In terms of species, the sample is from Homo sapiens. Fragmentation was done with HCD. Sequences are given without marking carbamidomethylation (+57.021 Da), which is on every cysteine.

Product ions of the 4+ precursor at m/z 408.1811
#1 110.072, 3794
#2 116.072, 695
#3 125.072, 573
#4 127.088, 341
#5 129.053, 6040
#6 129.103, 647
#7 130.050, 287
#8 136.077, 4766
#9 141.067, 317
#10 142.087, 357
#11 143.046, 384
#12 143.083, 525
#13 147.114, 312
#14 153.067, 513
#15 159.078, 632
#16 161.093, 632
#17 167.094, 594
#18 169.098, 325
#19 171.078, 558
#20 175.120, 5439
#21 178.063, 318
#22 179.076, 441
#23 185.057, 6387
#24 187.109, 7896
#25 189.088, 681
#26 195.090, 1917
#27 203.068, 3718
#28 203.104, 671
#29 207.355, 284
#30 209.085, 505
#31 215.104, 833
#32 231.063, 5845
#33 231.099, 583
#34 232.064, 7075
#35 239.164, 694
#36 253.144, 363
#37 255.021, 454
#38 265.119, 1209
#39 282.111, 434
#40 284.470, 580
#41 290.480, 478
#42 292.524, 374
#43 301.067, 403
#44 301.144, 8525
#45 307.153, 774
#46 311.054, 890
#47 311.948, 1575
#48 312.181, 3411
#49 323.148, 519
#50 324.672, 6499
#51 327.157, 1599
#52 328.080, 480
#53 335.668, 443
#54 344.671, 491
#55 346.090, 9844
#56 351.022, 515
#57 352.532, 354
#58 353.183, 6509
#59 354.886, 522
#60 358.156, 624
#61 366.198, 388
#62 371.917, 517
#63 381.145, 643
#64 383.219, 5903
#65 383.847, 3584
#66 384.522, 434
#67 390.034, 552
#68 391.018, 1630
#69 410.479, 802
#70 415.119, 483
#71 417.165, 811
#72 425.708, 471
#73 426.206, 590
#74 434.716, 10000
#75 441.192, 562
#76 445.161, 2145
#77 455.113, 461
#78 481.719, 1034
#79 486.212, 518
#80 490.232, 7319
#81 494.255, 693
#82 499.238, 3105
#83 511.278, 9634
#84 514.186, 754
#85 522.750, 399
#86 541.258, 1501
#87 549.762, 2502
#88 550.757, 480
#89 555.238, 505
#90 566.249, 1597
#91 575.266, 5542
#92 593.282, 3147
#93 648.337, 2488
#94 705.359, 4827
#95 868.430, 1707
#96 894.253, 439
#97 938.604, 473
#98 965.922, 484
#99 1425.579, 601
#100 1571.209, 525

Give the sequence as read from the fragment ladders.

Precursor m/z 408.1811 at 4+ works out to 1628.695 Da neutral mass.

y series from the C-terminal end, starting value H2O + H+ (19.018):
y1 175.120: +156.102 = R
y2 312.181: +137.061 = H
y3 383.219: +71.038 = A
y4 511.278: +128.059 = Q
y5 648.337: +137.059 = H
y6 705.359: +57.022 = G
y7 868.430: +163.071 = Y
From the final y ion to the whole peptide (MH+): 761.27 = residues left unassigned

Series: b; read from: N-terminus; start: a proton (1.007):
b2 231.063: +230.056 = tentatively D + D
b3 346.090: +115.027 = D
b4 445.161: +99.071 = V

Given the precursor mass, the b ion at 445.161 and the y ion at 868.430 break bonds that are 317.12 apart: possibly M + W

Together the steps give (230.056 Da)DV(317.12 Da)YGHQAHR, with each open stretch written as its mass.

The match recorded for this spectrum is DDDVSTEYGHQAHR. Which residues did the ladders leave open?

Gap 230.056 -> DD (230.054)
Gap 317.12 -> STE (317.122)
Total: 1628.682 Da calculated, 1628.695 Da from the precursor.

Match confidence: secure
Annotated peaks:
immonium H: 110.072
immonium Y: 136.077
int(ST-CO): 161.093
int(GH-CO): 167.094
int(VS-H2O): 169.098
int(ST-H2O): 171.078
y1: 175.120
int(VS): 187.109
int(ST): 189.088
int(GH): 195.090
a2: 203.068
int(TE-CO): 203.104
int(DV): 215.104
b2: 231.063
int(TE): 231.099
y2: 312.181
int(GHQ): 323.148
y5++: 324.672
b3-H2O: 328.080
y6-NH3++: 344.671
b3: 346.090
y6++: 353.183
int(YGH): 358.156
y3: 383.219
a4: 417.165
y7-NH3++: 426.206
y7++: 434.716
b4: 445.161
int(YGHQ): 486.212
y8-H2O++: 490.232
y4-NH3: 494.255
y8++: 499.238
y4: 511.278
b5-H2O: 514.186
y9++: 549.762
y10++: 593.282
y5: 648.337
y6: 705.359
y7: 868.430